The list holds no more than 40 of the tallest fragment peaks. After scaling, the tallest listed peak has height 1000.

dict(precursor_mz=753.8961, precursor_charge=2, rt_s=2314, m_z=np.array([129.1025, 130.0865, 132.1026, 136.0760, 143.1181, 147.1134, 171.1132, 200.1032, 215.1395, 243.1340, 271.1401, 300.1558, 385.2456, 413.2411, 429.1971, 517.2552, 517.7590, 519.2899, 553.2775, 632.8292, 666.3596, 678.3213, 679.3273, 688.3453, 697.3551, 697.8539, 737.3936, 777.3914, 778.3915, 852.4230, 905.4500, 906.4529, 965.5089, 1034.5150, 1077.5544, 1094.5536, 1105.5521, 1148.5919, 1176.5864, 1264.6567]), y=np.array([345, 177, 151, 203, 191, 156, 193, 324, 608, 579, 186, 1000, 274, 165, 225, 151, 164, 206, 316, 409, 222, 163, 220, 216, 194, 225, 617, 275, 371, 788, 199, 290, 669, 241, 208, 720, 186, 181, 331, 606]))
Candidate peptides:
* IEGLEIDAFSREK | 99%
Molecular formula: C66H107N17O23; Calculated monoisotopic mass: 1505.7726 Da; Error: +3.4 ppm; Intensity explained: 68%; Cleavages seen: 10 of 12; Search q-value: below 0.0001; Measured neutral mass: 1505.778 Da
Assigned peaks: b3 = 300.1558, y7 = 852.4230, y9 = 1094.5536, y8 = 965.5089, y6 = 737.3936, a2 = 215.1395, y11 = 1264.6567, b2 = 243.1340, y11(2+) = 632.8292, y1-H2O = 129.1025, a4 = 385.2456, y12(2+)+i = 697.8539, int(EGLE) = 429.1971, y5 = 666.3596, y12-H2O(2+) = 688.3453, y4 = 519.2899, y12(2+) = 697.3551, int(GL) = 171.1132, int(GL-CO) = 143.1181, y1-NH3 = 130.0865, b4 = 413.2411, y1 = 147.1134

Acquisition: In terms of species, the sample is from Burkholderia sp. H5.7(2011). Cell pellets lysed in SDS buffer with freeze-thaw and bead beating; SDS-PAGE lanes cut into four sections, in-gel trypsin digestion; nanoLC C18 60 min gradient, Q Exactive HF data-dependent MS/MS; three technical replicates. Conditions of this sample: strain: SRS-46; genome: SAMN08567954; material: cells; treatment: uranyl nitrate; dose: 1000 µM uranium; time: 1 day; medium: 4 M medium with 0.04% yeast extract. The protease used was trypsin.